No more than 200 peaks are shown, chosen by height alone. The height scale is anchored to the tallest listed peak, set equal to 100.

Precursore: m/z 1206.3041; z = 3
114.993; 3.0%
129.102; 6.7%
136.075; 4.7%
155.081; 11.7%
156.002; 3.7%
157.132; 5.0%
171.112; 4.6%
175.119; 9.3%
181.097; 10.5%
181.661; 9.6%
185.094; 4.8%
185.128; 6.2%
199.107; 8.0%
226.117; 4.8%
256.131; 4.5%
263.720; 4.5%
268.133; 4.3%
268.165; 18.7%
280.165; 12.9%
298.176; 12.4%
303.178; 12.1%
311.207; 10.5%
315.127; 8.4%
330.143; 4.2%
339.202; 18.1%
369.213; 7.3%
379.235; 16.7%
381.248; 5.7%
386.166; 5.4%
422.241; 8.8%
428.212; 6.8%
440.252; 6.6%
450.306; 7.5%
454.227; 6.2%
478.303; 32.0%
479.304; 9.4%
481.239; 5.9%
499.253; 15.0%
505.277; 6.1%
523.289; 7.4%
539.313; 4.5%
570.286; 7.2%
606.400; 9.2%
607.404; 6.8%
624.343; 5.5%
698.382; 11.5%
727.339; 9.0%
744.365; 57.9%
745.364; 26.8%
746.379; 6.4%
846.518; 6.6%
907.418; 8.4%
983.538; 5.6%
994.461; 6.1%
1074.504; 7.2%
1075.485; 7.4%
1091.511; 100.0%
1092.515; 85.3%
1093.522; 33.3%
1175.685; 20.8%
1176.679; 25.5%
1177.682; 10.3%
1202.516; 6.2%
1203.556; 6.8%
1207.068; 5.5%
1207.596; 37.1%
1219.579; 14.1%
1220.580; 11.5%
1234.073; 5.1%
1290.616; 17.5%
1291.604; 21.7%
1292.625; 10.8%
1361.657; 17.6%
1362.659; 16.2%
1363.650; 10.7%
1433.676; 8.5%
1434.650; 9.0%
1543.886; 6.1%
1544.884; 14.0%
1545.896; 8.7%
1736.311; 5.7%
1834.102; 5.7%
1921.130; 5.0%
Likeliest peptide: LAADGAAKPPLAVPTVAPGLATTTAAAQPSYPSQEQR 0.90
Mods: none; Molecular formula: C159H258N44O52; Theoretical neutral mass: 3615.8897 Da; Intensity explained: 73%; Cleavages seen: 16 of 36; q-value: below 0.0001; Protein: LIM domain-containing protein 1 (Limd1, Q9QXD8); Position in protein: 91-127; Residues the ladder does not order: L1-A2, A3-G5, P9-V13, P14-A17, P18-A25, P32-E35
Fragment annotation: y1 (175.119), y2 (303.178), y6 (744.365), y7 (907.418), y8 (994.461), y9 (1091.511), y10 (1219.579), y11 (1290.616), y12 (1361.657), b2 (185.128), b5 (428.212), b6 (499.253), b7 (570.286), b8 (698.382), b13 (1175.685), b17 (1543.886), y6-NH3 (727.339), y9-NH3 (1074.504), b6-H2O (481.239), b22-NH3++ (983.538), a2 (157.132), internal PG (155.081), internal AV (171.112), internal PT-H2O (181.097), internal PS (185.094), internal PT (199.107), internal QP (226.117), internal AVP (268.165), internal VPT-H2O (280.165), internal VPT (298.176), internal AADG (315.127), internal APGL (339.202), internal AVPT (369.213), internal PPLA (379.235), internal PLAV (381.248), internal QEQ (386.166), internal PGLAT (440.252), internal PPLAV (478.303), internal PTVAPG (523.289), imm Y (136.075), internal PPLAV M+1 (479.304), y6 M+1 (745.364), y9 M+1 (1092.515), y9 M+2 (1093.522), b13 M+1 (1176.679), b13 M+2 (1177.682), y10 M+1 (1220.580), y12 M+1 (1362.659)

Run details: Organism of origin: Mus musculus. Sample details: material: keratinocytes; genotype: Cre-inducible TurboID-MAP3K1 transgenic. The peptides result from digestion with trypsin. Note that the data were acquired on Orbitrap Eclipse with HCD fragmentation.